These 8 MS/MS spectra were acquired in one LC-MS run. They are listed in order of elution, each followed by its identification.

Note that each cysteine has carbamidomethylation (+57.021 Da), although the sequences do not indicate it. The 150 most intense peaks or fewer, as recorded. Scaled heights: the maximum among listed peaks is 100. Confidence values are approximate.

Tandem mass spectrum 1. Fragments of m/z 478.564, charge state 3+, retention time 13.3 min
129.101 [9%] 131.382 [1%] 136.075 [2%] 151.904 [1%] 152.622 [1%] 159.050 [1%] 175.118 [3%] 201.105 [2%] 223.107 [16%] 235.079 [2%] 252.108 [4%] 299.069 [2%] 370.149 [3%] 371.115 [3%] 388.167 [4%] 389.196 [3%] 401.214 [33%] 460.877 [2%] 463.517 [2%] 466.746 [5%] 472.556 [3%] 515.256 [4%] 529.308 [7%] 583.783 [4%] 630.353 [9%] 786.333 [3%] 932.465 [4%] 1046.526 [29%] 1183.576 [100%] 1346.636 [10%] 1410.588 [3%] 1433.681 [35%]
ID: SYHNSSQTKPER
Estimated probability: 99%
Chemical formula: C59H92N20O22
Matched intensity: 89%
Observed mass: 1432.670 Da
Matched peaks: 136.075 [Imm-Y]; 175.118 [y1]; 223.107 [a2]; 252.108 [int(HN)]; 370.149 [b3-H2O]; 388.167 [b3]; 401.214 [y3]; 466.746 [y8++]; 472.556 [precursor-H2O+++]; 515.256 [y9-NH3++]; 529.308 [y4]; 583.783 [y10-NH3++]; 630.353 [y5]; 932.465 [y8]; 1046.526 [y9]; 1183.576 [y10]; 1346.636 [y11]; 1433.681 [precursor]

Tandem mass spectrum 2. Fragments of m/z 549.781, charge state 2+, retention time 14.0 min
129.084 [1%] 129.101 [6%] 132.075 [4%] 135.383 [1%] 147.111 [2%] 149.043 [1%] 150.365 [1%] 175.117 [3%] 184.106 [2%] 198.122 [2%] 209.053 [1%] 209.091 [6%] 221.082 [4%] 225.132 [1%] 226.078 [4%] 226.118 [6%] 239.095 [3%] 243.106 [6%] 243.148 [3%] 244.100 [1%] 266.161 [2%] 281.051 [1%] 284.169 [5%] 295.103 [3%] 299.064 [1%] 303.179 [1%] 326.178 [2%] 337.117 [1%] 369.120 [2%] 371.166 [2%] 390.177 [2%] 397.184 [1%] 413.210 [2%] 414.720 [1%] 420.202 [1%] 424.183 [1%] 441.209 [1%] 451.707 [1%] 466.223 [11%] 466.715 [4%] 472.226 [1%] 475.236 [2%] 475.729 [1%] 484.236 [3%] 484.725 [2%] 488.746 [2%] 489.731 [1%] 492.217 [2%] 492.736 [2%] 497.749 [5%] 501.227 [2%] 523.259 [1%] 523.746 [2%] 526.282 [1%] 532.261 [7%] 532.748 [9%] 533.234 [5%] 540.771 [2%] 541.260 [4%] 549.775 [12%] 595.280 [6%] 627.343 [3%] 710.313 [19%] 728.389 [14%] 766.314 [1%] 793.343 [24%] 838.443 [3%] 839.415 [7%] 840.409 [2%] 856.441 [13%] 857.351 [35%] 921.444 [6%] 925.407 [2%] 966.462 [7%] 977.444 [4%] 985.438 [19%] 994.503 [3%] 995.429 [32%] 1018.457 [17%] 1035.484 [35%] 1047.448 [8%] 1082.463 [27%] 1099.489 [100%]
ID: NQQTTIEHK
Estimated probability: 90%
Chemical formula: C45H75N15O17
Matched intensity: 16%
Observed mass: 1097.547 Da
Matched peaks: 129.101 [y1-H2O]; 147.111 [y1]; 226.078 [b2-NH3]; 243.106 [b2]; 266.161 [y2-H2O]; 284.169 [y2]; 371.166 [b3]; 413.210 [y3]; 484.236 [y8-NH3++]; 540.771 [precursor-H2O++]; 541.260 [precursor-NH3++]; 549.775 [precursor++]; 627.343 [y5]; 728.389 [y6]; 838.443 [y7-H2O]; 839.415 [y7-NH3]; 856.441 [y7]

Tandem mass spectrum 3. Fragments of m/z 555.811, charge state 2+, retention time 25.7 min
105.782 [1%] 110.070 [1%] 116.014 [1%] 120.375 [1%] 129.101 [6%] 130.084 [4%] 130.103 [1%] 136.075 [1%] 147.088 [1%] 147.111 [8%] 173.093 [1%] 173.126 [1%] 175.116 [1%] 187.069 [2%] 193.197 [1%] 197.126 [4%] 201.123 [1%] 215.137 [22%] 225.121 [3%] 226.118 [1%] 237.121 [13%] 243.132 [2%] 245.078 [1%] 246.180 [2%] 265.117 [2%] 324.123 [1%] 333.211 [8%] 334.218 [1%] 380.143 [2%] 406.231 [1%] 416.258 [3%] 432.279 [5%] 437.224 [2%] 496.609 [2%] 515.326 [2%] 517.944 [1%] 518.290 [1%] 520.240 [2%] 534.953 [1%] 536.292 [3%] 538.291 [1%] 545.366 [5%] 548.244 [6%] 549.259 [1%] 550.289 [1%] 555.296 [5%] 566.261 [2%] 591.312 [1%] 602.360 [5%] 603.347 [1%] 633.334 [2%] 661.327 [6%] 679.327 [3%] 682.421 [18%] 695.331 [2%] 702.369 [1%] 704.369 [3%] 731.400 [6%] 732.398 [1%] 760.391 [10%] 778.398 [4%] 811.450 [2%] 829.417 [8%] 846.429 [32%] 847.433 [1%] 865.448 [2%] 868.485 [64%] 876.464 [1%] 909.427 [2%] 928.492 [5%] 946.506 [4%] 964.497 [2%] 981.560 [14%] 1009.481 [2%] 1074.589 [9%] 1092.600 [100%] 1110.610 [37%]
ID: EIGEHLVSVK
Estimated probability: 99%
Chemical formula: C49H83N13O16
Matched intensity: 50%
Observed mass: 1109.607 Da
Matched peaks: 110.070 [Imm-H]; 129.101 [y1-H2O]; 130.084 [y1-NH3]; 130.103 [y1-H2O isotope]; 147.111 [y1]; 187.069 [int(GE)]; 215.137 [a2]; 225.121 [b2-H2O]; 243.132 [b2]; 246.180 [y2]; 333.211 [y3]; 334.218 [y3 isotope]; 406.231 [y7++]; 432.279 [y4]; 545.366 [y5]; 548.244 [b5-H2O]; 566.261 [b5]; 661.327 [b6-H2O]; 679.327 [b6]; 682.421 [y6]; 760.391 [b7-H2O]; 778.398 [b7]; 811.450 [y7]; 865.448 [b8]; 868.485 [y8]; 946.506 [b9-H2O]; 964.497 [b9]; 981.560 [y9]; 1110.610 [precursor]
Looks chimeric with: TYDESVGLAR [z=2] - 175.116 [y1]; 265.117 [b2]; 380.143 [b3]; 416.258 [y4]; 515.326 [y5]; 602.360 [y6]; 731.400 [y7]; 846.429 [y8]

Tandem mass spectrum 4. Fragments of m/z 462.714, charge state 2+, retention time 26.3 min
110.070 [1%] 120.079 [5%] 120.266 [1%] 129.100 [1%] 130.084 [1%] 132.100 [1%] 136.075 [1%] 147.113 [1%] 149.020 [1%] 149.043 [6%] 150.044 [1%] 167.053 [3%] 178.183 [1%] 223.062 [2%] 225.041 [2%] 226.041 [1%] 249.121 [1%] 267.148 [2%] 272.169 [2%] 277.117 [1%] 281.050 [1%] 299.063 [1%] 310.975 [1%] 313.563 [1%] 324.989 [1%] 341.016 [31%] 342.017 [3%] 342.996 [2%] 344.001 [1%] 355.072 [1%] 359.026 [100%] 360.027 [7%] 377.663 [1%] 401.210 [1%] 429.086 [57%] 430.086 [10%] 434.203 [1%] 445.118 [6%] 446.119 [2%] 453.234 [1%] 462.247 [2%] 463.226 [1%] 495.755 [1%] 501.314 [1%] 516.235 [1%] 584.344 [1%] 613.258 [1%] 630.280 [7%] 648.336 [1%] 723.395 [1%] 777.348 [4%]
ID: FFNDEPR
Estimated probability: 90%
Chemical formula: C42H57N11O13
Matched intensity: 8%
Observed mass: 923.413 Da
Matched peaks: 120.079 [Imm-F]; 267.148 [a2]; 272.169 [y2]; 401.210 [y3]; 516.235 [y4]; 613.258 [y5-NH3]; 630.280 [y5]; 777.348 [y6]

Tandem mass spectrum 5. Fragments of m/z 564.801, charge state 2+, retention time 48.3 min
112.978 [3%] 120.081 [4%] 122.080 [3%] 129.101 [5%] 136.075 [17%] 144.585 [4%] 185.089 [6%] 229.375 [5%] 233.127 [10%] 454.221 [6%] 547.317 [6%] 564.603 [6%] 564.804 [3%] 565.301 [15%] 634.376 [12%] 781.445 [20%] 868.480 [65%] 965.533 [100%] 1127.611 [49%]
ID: YPSFTLSSVK
Estimated probability: 90%
Chemical formula: C53H81N11O16
Matched intensity: 70%
Observed mass: 1127.587 Da
Matched peaks: 120.081 [Imm-F]; 129.101 [y1-H2O]; 136.075 [Imm-Y]; 233.127 [a2]; 564.804 [precursor++]; 634.376 [y6]; 781.445 [y7]; 868.480 [y8]; 965.533 [y9]

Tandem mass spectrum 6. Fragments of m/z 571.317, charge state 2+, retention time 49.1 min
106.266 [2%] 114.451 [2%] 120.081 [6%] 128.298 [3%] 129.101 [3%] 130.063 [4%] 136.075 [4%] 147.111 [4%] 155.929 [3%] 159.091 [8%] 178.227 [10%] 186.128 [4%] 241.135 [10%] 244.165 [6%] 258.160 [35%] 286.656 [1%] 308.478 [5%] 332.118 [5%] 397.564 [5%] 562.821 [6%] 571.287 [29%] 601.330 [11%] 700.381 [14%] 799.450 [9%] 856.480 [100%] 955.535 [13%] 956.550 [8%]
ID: WVGVVLDEPK
Estimated probability: 99%
Chemical formula: C54H84N12O15
Matched intensity: 62%
Observed mass: 1140.619 Da
Matched peaks: 129.101 [y1-H2O]; 147.111 [y1]; 159.091 [Imm-W]; 244.165 [y2]; 258.160 [a2]; 700.381 [y6]; 799.450 [y7]; 856.480 [y8]; 955.535 [y9]

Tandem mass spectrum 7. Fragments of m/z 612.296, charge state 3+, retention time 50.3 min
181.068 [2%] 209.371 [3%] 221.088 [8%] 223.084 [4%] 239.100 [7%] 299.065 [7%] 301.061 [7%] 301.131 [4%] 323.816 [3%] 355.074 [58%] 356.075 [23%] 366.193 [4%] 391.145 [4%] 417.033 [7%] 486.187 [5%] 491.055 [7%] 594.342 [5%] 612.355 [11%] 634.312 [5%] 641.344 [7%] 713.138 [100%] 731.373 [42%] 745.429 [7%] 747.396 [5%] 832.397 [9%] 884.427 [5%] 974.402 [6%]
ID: YHIQVCTTTPCWLR
Estimated probability: 90%
Chemical formula: C81H123N23O22S2
Matched intensity: 21%
Observed mass: 1833.866 Da
Matched peaks: 301.131 [b2]; 366.193 [y5++]; 634.312 [y4]; 641.344 [b5]; 731.373 [y5]; 832.397 [y6]; 884.427 [b7-H2O]

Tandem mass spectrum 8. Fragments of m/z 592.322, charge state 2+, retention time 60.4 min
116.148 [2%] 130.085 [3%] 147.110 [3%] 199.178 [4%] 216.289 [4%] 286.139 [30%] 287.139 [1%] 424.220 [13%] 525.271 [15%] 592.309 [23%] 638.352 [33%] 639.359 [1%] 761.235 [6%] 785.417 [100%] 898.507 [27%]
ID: GDLLFLTNYK
Estimated probability: 99%
Chemical formula: C56H86N12O16
Matched intensity: 85%
Observed mass: 1182.629 Da
Matched peaks: 130.085 [y1-NH3]; 147.110 [y1]; 286.139 [b3]; 424.220 [y3]; 525.271 [y4]; 638.352 [y5]; 639.359 [y5 isotope]; 785.417 [y6]; 898.507 [y7]

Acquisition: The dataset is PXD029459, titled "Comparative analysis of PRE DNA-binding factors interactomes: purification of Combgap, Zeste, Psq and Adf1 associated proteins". Sample origin: Drosophila melanogaster. Affinity purification coupled to mass spectrometry was used to identify proteins associated with four Polycomb Response Element DNA-binding factors (Combgap, Psq, Zeste and Adf1) in Drosophila. Nuclear extracts from S2 cells were immunoprecipitated with polyclonal antibodies against each factor or with non-immune rabbit IgG as a control, each in triplicate. The sample: strain: S2 cells; material: nuclear extract; extract: immunoprecipitation eluate. Enzyme: trypsin. Note that the instrument was Orbitrap Fusion Lumos.